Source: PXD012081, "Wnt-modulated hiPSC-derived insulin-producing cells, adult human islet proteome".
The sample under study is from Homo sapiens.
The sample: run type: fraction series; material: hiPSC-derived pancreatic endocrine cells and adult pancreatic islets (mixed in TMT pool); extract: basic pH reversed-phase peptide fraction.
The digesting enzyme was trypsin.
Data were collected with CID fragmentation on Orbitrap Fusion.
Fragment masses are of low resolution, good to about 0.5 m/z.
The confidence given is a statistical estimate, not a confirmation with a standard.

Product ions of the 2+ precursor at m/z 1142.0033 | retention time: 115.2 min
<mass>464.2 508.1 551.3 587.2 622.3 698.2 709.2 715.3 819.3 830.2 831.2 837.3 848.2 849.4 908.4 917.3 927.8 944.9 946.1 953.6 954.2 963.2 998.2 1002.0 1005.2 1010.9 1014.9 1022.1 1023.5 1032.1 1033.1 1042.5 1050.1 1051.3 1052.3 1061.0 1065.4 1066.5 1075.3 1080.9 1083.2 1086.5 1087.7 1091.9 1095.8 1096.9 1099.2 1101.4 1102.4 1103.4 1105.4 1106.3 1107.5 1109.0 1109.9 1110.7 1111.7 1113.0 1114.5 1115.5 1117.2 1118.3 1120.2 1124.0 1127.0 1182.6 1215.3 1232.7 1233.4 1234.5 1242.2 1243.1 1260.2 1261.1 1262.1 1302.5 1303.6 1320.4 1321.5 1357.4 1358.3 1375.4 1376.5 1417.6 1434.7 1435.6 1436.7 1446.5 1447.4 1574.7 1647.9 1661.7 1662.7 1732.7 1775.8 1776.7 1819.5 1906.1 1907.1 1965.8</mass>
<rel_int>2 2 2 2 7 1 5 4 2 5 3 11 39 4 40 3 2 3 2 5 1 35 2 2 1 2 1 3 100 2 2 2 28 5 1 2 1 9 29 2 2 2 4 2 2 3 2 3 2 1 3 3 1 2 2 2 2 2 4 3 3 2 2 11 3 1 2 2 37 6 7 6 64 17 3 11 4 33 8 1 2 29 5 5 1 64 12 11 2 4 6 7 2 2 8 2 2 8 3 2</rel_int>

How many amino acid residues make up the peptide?
Its length is 19 residues.

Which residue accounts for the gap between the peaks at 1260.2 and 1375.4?
Measured gap 115.2 versus residue mass 115.0: a match to aspartate (D).

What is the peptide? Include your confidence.
(tmt)-SFSASQADPLSDPDQMNED
Confidence: secure
Other candidates: n/a

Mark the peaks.
508.1 (y4) | 551.3 (b3) | 622.3 (b4) | 709.2 (b5) | 830.2 (y7-18) | 837.3 (b6) | 848.2 (y7) | 849.4 (y7+i) | 908.4 (b7) | 963.2 (y8) | 1023.5 (b8) | 1033.1 (y9-17) | 1050.1 (y9) | 1051.3 (y9+i) | 1233.4 (b10) | 1234.5 (b10+i) | 1260.2 (y11) | 1261.1 (y11+i) | 1302.5 (b11-18) | 1320.4 (b11) | 1321.5 (b11+i) | 1375.4 (y12) | 1376.5 (y12+i) | 1417.6 (b12-18) | 1435.6 (b12) | 1436.7 (b12+i) | 1446.5 (y13) | 1447.4 (y13+i) | 1574.7 (y14) | 1661.7 (y15) | 1662.7 (y15+i) | 1775.8 (b15) | 1776.7 (b15+i)

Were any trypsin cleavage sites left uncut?
No missed sites.

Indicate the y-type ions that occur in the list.
y4, y7, y8, y9, y11, y12, y13, y14 and y15.